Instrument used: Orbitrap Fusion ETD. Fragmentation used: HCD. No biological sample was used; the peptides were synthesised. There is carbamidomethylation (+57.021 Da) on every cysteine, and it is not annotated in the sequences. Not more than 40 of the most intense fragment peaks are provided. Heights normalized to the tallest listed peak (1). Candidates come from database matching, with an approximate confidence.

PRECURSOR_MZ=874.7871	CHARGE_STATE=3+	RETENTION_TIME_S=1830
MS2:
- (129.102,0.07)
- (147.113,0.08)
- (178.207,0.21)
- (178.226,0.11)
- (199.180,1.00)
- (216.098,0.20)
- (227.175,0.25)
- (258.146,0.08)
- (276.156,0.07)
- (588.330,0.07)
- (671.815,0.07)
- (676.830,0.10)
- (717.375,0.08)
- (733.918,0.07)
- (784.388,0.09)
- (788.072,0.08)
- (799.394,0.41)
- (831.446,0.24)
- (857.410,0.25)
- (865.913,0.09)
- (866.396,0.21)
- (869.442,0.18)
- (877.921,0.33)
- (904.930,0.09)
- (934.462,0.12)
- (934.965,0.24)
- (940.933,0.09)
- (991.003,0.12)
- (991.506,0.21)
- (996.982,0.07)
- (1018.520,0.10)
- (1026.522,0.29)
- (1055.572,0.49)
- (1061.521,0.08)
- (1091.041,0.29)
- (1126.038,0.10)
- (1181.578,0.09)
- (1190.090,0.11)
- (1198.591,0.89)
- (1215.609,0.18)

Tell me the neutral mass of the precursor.
Mass (neutral) 2621.339 Da, computed as (m/z − 1.00728) × 3.

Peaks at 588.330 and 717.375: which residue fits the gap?
Gap of 129.045 observed, consistent with residue mass 129.043 for glutamate (E).

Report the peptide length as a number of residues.
Length: 22 residues.

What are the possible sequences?
1. LISQEALLHQHHCPQLEALQEK 99%

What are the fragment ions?
y(1)-H2O 129.102, y(1) 147.113, a(2) 199.180, internal SQ 216.098, b(2) 227.175, y(2)-H2O 258.146, y(2) 276.156, y(5) 588.330, y(11)^2 676.830, y(6) 717.375, b(13)^2 784.388, y(20)^3 799.394, y(14)^2 877.921, y(15)^2 934.462, y(15)^2 M+1 934.965, y(16)^2 991.003, y(16)^2 M+1 991.506, y(17)^2 1026.522, y(9) 1055.572, y(18)^2 1091.041, y(20)-NH3^2 1190.090, y(20)^2 1198.591, y(10) 1215.609